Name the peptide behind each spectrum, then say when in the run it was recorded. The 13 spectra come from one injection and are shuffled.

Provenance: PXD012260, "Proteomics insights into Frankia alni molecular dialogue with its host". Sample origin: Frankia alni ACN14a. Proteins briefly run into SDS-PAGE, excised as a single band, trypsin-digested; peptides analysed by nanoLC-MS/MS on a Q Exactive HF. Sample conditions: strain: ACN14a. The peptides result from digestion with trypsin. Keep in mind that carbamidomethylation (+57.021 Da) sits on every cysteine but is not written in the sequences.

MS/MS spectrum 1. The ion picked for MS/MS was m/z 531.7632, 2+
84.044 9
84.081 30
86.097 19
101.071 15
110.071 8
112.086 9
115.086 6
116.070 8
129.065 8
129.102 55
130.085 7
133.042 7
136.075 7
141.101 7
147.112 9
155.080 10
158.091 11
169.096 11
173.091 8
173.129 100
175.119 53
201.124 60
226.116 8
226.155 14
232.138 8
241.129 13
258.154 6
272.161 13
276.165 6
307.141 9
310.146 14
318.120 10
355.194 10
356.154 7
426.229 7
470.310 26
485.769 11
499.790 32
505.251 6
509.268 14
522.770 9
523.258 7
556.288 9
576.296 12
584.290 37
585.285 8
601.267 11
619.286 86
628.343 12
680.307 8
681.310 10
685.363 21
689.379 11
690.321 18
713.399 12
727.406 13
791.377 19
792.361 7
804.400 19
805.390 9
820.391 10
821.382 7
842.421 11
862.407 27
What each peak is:
y1: 147.112
y2: 307.141
y6: 619.286
y6^2: 310.146
y7: 690.321
y8: 791.377
y9: 862.407
b2: 201.124
b3: 272.161
y1-18: 129.102
y1-17: 130.085
y6-18: 601.267
b4-18: 355.194
b5-18: 426.229
a2: 173.129
p-18^2: 522.770
p-17^2: 523.258
int APG: 226.116
imm. K-17: 84.081
imm. L/I: 86.097
imm. C(cam): 133.042
Hits:
1. SLATAPGGTCK - 0.90
Another precursor seems to contribute: TRDLAAVCR [z=2] - y1 175.119, b2 258.154, y4 505.251, b6 628.343, y6 689.379, b7 727.406, y7 804.400
Eluted at 16.5 min

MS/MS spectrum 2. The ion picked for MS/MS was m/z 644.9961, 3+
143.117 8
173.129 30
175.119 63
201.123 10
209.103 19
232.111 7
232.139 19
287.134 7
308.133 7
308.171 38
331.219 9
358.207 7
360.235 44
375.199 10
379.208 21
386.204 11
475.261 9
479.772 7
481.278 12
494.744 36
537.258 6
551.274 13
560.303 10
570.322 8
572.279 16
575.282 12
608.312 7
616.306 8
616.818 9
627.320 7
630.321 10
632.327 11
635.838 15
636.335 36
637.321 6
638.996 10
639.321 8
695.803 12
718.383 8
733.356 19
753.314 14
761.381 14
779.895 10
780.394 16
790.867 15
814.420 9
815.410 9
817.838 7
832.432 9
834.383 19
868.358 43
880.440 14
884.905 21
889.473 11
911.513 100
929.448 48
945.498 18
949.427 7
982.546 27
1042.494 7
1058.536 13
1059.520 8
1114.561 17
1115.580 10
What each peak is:
y1: 175.119
y3: 375.199
y5: 575.282
y7: 761.381
y9: 945.498
b6: 616.306
b9^2: 494.744
b10: 1059.520
b12^2: 630.321
b15^2: 779.895
b16^2: 815.410
y2-17: 287.134
b10-17: 1042.494
p-18^3: 638.996
p-17^3: 639.321
b15^2 13C: 780.394
Hits:
1. SSGRIDRTDALSVAEAER - 0.99
Eluted at 28.3 min

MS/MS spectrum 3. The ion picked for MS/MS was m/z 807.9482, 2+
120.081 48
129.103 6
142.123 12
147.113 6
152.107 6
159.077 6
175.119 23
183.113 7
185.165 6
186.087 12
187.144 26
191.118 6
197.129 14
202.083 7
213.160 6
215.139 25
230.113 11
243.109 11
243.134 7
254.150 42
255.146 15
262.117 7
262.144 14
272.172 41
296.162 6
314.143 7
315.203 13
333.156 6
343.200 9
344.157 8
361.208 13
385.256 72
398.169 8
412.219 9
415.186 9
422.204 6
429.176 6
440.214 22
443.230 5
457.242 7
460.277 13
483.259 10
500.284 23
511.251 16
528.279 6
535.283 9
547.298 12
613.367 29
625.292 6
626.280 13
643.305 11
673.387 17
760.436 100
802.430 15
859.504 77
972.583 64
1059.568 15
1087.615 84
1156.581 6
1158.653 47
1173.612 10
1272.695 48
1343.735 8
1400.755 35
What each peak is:
y1: 175.119
y2: 272.172
y3: 385.256
y4: 500.284
y5: 613.367
y6: 760.436
y7: 859.504
y8: 972.583
y9: 1087.615
y10: 1158.653
y11: 1272.695
y13: 1400.755
b2: 215.139
b4: 343.200
b5: 457.242
b6: 528.279
b7: 643.305
y2-17: 255.146
y4-17: 483.259
b2-18: 197.129
b3-18: 254.150
b5-17: 440.214
b6-17: 511.251
b7-18: 625.292
b7-17: 626.280
a2: 187.144
a4: 315.203
int TG: 159.077
int LV-28: 185.165
int AN: 186.087
int LV: 213.160
int TGA: 230.113
int GAN: 243.109
int TGAN: 344.157
imm. F: 120.081
Hits:
1. LTGANADLVFLDLPR - 0.99
Eluted at 57.4 min

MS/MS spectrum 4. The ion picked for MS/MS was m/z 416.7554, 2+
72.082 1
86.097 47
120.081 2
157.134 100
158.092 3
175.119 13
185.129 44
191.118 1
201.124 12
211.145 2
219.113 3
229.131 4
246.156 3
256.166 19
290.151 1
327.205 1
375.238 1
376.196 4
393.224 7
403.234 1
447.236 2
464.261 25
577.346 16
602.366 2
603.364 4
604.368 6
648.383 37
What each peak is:
y1: 175.119
y2: 246.156
y3: 393.224
y4: 464.261
y5: 577.346
y6: 648.383
b2: 185.129
b3: 256.166
y1-17: 158.092
y2-17: 229.131
y3-17: 376.196
y4-17: 447.236
a2: 157.134
int AF-28: 191.118
int AF: 219.113
int AFA: 290.151
int ALAF: 403.234
imm. L/I: 86.097
imm. F: 120.081
Hits:
1. AIALAFAR - 0.99
Eluted at 43.5 min

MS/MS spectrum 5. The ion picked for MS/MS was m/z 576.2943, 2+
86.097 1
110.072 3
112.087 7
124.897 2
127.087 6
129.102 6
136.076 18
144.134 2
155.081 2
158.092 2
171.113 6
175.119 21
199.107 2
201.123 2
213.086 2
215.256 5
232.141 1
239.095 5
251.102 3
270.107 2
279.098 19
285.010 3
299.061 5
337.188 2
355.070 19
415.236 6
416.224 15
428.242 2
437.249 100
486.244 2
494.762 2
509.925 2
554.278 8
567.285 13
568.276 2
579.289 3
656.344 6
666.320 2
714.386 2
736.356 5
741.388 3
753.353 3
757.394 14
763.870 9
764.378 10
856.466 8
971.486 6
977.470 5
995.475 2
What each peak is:
y1: 175.119
y2: 232.141
y4: 416.224
y6^2: 337.188
y8^2: 437.249
y9^2: 494.762
b2: 279.098
b6: 736.356
b9: 977.470
y1-17: 158.092
y6-17: 656.344
y7-17: 757.394
y8-17: 856.466
y8-18^2: 428.242
y9-17: 971.486
y9-17^2: 486.244
a2: 251.102
p-18^2: 567.285
int VT: 201.123
imm. R-17: 112.087
imm. Y: 136.076
Hits:
1. YDVTTRPSGR - 0.99
Another precursor seems to contribute: GPDESSPYGSR [z=2] - b2 155.081, b3 270.107, y5 579.289, y6 666.320, y7 753.353
Eluted at 15.5 min

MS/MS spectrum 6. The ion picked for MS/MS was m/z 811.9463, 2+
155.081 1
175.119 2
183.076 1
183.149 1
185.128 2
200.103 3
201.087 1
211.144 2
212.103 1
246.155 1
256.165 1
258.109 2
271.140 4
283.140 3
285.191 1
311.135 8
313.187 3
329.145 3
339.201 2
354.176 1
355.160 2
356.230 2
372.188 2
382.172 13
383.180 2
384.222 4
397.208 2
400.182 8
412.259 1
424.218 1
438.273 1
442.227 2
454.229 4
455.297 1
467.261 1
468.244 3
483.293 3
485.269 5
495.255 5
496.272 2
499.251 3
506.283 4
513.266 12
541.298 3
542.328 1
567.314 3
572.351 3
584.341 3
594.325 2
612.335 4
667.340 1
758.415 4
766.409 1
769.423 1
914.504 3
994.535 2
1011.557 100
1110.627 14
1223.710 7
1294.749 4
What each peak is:
y1: 175.119
y2: 246.155
y5: 572.351
y7: 758.415
y9: 914.504
y10: 1011.557
y10^2: 506.283
y11: 1110.627
y12: 1223.710
y13: 1294.749
b2: 201.087
b3: 258.109
b4: 329.145
b5: 400.182
b6: 513.266
b7: 612.335
b9: 766.409
y10-17: 994.535
b2-18: 183.076
b4-18: 311.135
b5-18: 382.172
b6-18: 495.255
b7-18: 594.325
a5: 372.188
a6: 485.269
a7: 584.341
int PG: 155.081
int AL: 185.128
int AGA: 200.103
int AAL: 256.165
int AGAA: 271.140
int GAAL: 313.187
Hits:
1. EAGAALVPGVGEQVVAR - 0.99
Eluted at 45.6 min

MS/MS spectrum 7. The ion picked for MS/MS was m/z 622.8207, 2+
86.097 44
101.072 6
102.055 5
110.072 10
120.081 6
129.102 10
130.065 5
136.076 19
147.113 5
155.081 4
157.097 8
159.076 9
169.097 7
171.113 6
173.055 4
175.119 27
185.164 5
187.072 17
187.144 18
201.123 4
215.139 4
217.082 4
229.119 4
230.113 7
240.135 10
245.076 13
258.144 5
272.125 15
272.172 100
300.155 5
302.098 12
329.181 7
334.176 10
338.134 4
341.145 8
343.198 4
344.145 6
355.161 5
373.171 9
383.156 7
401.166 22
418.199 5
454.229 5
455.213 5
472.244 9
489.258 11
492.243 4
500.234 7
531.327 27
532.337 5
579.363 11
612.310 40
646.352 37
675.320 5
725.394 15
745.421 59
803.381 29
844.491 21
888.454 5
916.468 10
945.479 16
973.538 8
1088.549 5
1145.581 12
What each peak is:
y1: 175.119
y2: 272.172
y5: 612.310
y6: 725.394
y7: 888.454
y8: 945.479
b2: 187.072
b3: 300.155
a2: 159.076
int LGY: 334.176
int PQD: 341.145
int LPQD: 454.229
imm. L/I: 86.097
imm. Q: 101.072
imm. E: 102.055
imm. Y: 136.076
Hits:
1. GELGYLPQDPR - 0.90
Another precursor seems to contribute: VGDEVVDGSVLR [z=2] - b2 157.097, b3 272.125, b4 401.166, b5 500.234, y5 531.327, y6 646.352, y7 745.421, y8 844.491, y9 973.538, y11 1145.581
Eluted at 39.0 min

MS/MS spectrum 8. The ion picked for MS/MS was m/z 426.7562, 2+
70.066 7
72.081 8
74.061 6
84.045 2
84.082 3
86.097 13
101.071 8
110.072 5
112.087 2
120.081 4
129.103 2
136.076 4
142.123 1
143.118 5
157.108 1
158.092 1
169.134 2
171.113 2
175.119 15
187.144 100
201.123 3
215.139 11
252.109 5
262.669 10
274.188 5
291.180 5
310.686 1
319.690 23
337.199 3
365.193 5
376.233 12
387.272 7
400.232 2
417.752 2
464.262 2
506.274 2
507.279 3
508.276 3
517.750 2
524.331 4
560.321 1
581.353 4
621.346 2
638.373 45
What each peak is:
y1: 175.119
y2: 274.188
y3: 387.272
y4: 524.331
y4^2: 262.669
y5: 581.353
y5^2: 291.180
y6: 638.373
y6^2: 319.690
y7^2: 376.233
b2: 215.139
y1-18: 157.108
y1-17: 158.092
y6-17: 621.346
a1: 74.061
a2: 187.144
p-18^2: 417.752
int LG-28: 143.118
int LG: 171.113
int GGH: 252.109
int LGGH: 365.193
imm. V: 72.081
imm. L/I: 86.097
imm. H: 110.072
imm. R-17: 112.087
Hits:
1. TLGGHIVR - 0.99
Eluted at 16.6 min

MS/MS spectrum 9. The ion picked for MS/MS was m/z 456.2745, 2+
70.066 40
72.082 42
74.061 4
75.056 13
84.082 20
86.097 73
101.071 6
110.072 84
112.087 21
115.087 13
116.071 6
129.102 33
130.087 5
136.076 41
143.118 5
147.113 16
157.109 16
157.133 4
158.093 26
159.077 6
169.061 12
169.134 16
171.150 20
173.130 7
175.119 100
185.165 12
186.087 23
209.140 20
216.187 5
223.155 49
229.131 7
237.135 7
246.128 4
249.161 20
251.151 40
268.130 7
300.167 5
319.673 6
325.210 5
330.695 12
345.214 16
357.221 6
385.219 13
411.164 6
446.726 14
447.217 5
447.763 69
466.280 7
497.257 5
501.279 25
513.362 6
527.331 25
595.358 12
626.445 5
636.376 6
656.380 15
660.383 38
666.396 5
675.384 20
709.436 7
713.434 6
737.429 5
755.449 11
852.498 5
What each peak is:
y1: 175.119
y5: 527.331
y6: 656.380
y7: 755.449
b3: 385.219
b5: 595.358
b6: 666.396
b7: 737.429
y1-18: 157.109
y1-17: 158.093
y2-17: 229.131
y3-17: 300.167
a3: 357.221
a7: 709.436
p-17^2: 447.763
imm. P: 70.066
imm. V: 72.082
imm. L/I: 86.097
imm. R-17: 112.087
Hits:
1. RVEPLAAR - 0.99
Eluted at 14.5 min

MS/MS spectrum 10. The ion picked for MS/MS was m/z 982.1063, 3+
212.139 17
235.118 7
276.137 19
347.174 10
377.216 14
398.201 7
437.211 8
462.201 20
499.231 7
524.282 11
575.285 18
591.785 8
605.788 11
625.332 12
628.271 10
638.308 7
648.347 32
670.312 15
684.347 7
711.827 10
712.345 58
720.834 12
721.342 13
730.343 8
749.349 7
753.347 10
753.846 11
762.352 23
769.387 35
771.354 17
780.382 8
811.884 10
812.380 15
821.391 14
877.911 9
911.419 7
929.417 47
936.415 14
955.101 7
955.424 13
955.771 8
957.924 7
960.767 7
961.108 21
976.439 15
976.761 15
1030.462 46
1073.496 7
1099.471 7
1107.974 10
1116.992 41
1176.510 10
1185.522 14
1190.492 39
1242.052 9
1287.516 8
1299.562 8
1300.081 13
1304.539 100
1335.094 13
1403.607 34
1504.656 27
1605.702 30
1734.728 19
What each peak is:
y3: 377.216
y4: 524.282
y5: 625.332
y7: 769.387
y8: 929.417
y9: 1030.462
y10: 1190.492
y11: 1304.539
y12: 1403.607
y13: 1504.656
y14: 1605.702
y15: 1734.728
y16^2: 936.415
y20^2: 1185.522
y21^2: 1242.052
y22^2: 1299.562
b2: 276.137
b3: 347.174
b4: 462.201
b5: 575.285
b6: 712.345
b9: 1073.496
b10^2: 605.788
b11^2: 670.312
b12^2: 720.834
b13^2: 771.354
b15^2: 877.911
b16^2: 957.924
b19^2: 1116.992
b23^2: 1335.094
y8-18: 911.419
y11-17: 1287.516
y20-18^2: 1176.510
b2-64: 212.139
b4-64: 398.201
b6-64: 648.347
b12-18^2: 711.827
b13-18^2: 762.352
b14-18^2: 811.884
b14-17^2: 812.380
b19-18^2: 1107.974
a6: 684.347
p-17^3: 976.439
int HP: 235.118
int ADIH: 437.211
int HPTY: 499.231
int PTYHE: 628.271
b12^2 13C: 721.342
Hits:
1. M[+15.9949]KADIHPTYHETTVNCTCGSTFTTR - 0.99
Eluted at 24.6 min

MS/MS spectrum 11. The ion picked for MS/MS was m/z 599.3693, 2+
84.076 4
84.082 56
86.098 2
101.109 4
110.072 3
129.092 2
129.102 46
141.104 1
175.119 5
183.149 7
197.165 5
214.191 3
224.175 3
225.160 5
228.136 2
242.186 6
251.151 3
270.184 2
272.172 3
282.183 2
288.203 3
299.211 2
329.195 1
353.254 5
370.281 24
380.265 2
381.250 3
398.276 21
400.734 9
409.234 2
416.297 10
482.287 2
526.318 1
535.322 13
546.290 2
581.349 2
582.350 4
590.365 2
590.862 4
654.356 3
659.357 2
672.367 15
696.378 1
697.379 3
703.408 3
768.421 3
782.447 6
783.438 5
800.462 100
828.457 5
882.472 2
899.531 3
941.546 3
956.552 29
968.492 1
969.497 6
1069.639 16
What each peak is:
y3: 416.297
y6: 703.408
y7: 800.462
y7^2: 400.734
y8: 899.531
y9: 956.552
y10: 1069.639
y10^2: 535.322
b2: 242.186
b3: 299.211
b4: 398.276
b8: 782.447
b10^2: 526.318
y1-18: 129.102
y7-17: 783.438
b2-18: 224.175
b2-17: 225.160
b3-17: 282.183
b4-18: 380.265
b4-17: 381.250
a1: 101.109
a2: 214.191
a4: 370.281
p-18^2: 590.365
int PSAEIR: 654.356
imm. L/I: 86.098
Hits:
1. KLGVPSAEIRK - 0.99
Another precursor seems to contribute: GAVSNADVGLHR [z=2] - y1 175.119, b3 228.136, y5 581.349, y6 696.378, y9 968.492
Eluted at 19.9 min

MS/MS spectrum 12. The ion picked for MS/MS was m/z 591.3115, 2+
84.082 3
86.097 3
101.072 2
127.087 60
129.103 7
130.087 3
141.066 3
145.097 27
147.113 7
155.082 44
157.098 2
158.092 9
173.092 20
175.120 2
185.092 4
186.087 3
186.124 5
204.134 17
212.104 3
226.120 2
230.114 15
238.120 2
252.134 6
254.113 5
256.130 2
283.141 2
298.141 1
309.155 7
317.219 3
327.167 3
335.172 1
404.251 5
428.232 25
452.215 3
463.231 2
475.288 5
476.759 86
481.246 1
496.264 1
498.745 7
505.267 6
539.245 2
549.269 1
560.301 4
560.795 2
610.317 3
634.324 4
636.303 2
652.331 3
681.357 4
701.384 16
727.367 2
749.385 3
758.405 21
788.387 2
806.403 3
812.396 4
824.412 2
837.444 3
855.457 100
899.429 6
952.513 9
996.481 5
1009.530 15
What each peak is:
y1: 147.113
y2: 204.134
y3: 317.219
y4: 404.251
y5: 475.288
y7: 701.384
y8: 758.405
y9: 855.457
y9^2: 428.232
y10: 952.513
y10^2: 476.759
y11: 1009.530
y11^2: 505.267
b2: 173.092
b3: 230.114
b4: 327.167
b6: 481.246
y1-18: 129.103
y1-17: 130.087
y2-18: 186.124
y9-18: 837.444
y11-18^2: 496.264
b2-18: 155.082
b3-18: 212.104
b4-18: 309.155
b6-18: 463.231
a2: 145.097
int AGP: 226.120
int GPP: 252.134
int PEA: 298.141
int PGPEA: 452.215
int PGPEAS: 539.245
int PPGPEA: 549.269
imm. K-17: 84.082
imm. L/I: 86.097
Hits:
1. TAGPPGPEASIGK - 0.99
Eluted at 25.0 min

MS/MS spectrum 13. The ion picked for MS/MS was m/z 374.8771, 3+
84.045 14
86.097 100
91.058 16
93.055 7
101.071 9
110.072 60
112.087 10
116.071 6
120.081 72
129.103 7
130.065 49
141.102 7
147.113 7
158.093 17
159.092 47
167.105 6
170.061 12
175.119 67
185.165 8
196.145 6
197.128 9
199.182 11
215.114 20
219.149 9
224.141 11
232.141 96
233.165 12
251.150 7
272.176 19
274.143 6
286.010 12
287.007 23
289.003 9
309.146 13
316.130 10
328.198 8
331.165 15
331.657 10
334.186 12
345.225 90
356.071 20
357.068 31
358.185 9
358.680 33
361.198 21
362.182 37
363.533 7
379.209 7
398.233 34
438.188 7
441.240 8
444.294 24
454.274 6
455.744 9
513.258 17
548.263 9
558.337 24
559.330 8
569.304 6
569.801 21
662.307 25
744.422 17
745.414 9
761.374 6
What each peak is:
y1: 175.119
y2: 232.141
y3: 345.225
y4: 444.294
y5: 558.337
y6: 744.422
y7^2: 441.240
b3: 379.209
y1-17: 158.093
y2-17: 215.114
y3-17: 328.198
b2-18: 224.141
b3-18: 361.198
b3-17: 362.182
b4-17: 548.263
b4-18^2: 274.143
b5-17: 662.307
b5-18^2: 331.165
b5-17^2: 331.657
b6-17: 761.374
a1: 101.071
int LH: 251.150
int HWN: 438.188
imm. Q-17: 84.045
imm. L/I: 86.097
imm. H: 110.072
imm. R-17: 112.087
imm. W: 159.092
Hits:
1. QLHWNVIGR - 0.99
Eluted at 36.6 min